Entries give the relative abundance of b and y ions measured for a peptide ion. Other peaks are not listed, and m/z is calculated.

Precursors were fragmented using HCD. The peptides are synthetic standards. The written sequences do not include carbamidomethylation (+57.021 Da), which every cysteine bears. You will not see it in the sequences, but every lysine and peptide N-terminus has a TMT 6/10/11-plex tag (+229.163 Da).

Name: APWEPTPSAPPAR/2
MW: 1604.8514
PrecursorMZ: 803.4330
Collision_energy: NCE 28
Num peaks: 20
175.1190 9 y1
301.2073 100 b1
348.1954 2 y7^2
398.2601 4 b2
440.2616 16 y4
447.2456 2 y9^2
511.2987 3 y5
584.3394 6 b3
653.3329 19 y12^2
695.3835 12 y7
713.3820 43 b4
796.4312 2 y8
893.4839 69 y9
911.4824 9 b6
1022.5266 10 y10
1095.5673 2 b8
1166.6044 13 b9
1208.6058 4 y11
1305.6586 77 y12
1431.7469 3 b12

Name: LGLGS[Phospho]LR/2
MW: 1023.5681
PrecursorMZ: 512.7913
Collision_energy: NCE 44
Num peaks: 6
175.1190 100 y1
288.2030 31 y2
343.2543 27 b1
400.2757 47 b2
513.3598 46 b3
570.3813 24 b4

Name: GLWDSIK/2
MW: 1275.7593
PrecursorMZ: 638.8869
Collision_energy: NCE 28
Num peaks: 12
287.1917 13 b1
376.2757 31 y1
400.2757 26 b2
489.3598 5 y2
576.3918 100 y3
586.3550 14 b3
691.4188 22 y4
701.3820 94 b4
788.4140 7 b5
877.4981 12 y5
901.4981 7 b6
990.5822 4 y6

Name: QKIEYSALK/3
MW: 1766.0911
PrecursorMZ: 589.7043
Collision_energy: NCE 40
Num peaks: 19
376.2757 100 y1
414.7890 25 b3^2
479.3103 94 b4^2
489.3598 52 y2
560.3969 49 y3
560.8420 30 b5^2
604.3580 51 b6^2
639.8765 43 b7^2
647.4290 52 y4
696.4186 7 b8^2
705.4421 23 y8^2
715.4867 17 b2
810.4922 41 y5
828.5707 7 b3
939.5349 40 y6
957.6133 16 b4
1052.6189 24 y7
1207.7087 14 b6
1278.7458 8 b7